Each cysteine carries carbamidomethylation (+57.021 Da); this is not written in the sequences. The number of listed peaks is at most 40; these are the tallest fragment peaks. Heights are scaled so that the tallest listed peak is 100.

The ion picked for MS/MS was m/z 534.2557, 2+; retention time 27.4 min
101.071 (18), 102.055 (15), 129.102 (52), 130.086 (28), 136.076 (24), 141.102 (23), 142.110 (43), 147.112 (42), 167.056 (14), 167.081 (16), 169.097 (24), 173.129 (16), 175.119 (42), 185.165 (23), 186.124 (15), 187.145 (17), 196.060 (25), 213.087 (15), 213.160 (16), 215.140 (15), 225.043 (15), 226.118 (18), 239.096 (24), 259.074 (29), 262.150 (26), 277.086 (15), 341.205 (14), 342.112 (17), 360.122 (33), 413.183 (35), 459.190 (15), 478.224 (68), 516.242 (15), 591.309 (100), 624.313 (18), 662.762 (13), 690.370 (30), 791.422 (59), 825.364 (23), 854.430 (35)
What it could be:
#1 EM[Oxidation]TVLSESR: very strong
Modified residues: oxidation on M2
Elemental formula: C42H74N12O18S
Share of listed intensity explained: 41%
Cleavages seen: 6 of 8
Source protein: ubiquitinyl hydrolase 1 (AXG93_3128s1050, A0A176WDZ8)
Position in protein: 281-289
Observed mass: 1066.497 Da
Stretches of unproven order: E1-M2, S6-E7
Matched peaks:
- y_5+, 591.309
- y_4+, 478.224
- y_7+, 791.422
- y_1+, 175.119
- b_3-H2O+, 360.122
- y_6+, 690.370
- b_2-H2O+, 259.074
- y_2+, 262.150
- b_2+, 277.086
- b_4-H2O+, 459.190
- a_1+, 102.055
- b_2-CH4SO+, 213.087

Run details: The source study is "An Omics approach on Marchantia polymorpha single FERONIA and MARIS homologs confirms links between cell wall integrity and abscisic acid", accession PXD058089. Sample from Marchantia polymorpha. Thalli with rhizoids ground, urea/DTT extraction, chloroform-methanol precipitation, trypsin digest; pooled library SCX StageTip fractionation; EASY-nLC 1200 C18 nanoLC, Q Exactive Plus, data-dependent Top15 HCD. The sample: run type: fraction series; material: thallus with rhizoids; pooled conditions: Tak-1, Tak-2, Mpfer-1, Mpmri-1; extract: strong cation exchange fractionation; fraction: SCX fraction 5. The digest was prepared with trypsin. Fragmentation: HCD; instrument: Q Exactive Plus.